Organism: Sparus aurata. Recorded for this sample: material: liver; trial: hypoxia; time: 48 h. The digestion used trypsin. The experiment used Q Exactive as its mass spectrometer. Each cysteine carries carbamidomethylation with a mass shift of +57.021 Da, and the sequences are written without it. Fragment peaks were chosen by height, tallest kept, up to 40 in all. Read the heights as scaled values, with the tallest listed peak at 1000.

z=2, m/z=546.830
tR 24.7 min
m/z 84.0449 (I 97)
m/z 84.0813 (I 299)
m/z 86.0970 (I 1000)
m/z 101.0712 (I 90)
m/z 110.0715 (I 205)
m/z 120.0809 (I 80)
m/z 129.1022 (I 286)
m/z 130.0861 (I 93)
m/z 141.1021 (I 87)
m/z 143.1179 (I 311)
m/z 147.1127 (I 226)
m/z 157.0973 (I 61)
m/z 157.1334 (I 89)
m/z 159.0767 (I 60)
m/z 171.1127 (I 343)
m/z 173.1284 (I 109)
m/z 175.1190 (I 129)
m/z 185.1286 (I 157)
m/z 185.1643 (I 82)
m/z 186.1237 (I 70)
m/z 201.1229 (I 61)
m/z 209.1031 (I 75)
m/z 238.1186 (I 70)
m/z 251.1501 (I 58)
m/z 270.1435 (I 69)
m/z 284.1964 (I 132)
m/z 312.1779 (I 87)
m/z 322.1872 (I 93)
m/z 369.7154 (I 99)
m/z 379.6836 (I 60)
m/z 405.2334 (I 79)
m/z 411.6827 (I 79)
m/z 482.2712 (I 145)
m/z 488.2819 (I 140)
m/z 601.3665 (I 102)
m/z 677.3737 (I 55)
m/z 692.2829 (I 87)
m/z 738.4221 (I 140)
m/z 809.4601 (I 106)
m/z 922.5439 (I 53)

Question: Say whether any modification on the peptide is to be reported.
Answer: No, there is none to report.

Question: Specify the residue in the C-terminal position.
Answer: K (lysine).

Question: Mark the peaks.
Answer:
m/z 84.04: imm(Q-NH3)
m/z 84.08: imm(K-NH3)
m/z 86.10: imm(L/I)
m/z 101.07: imm(Q)
m/z 110.07: imm(H)
m/z 129.10: y1-H2O
m/z 130.09: y1-NH3
m/z 143.12: a2
m/z 147.11: y1
m/z 157.13: IA-CO internal
m/z 171.11: b2
m/z 185.13: IA internal
m/z 209.10: AH internal
m/z 251.15: HI internal
m/z 284.20: b3
m/z 322.19: IAH internal
m/z 369.72: y6++
m/z 405.23: y7++
m/z 488.28: y4
m/z 601.37: y5
m/z 738.42: y6
m/z 809.46: y7
m/z 922.54: y8

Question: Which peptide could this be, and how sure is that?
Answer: AVIAHINQVK [firm, 99%]

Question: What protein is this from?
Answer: Selenoprotein J (A0A671UJ02), residues 260 to 269.

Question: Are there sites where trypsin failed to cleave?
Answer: Count: 0.

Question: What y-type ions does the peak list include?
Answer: y1, y4, y5, y6, y7 and y8.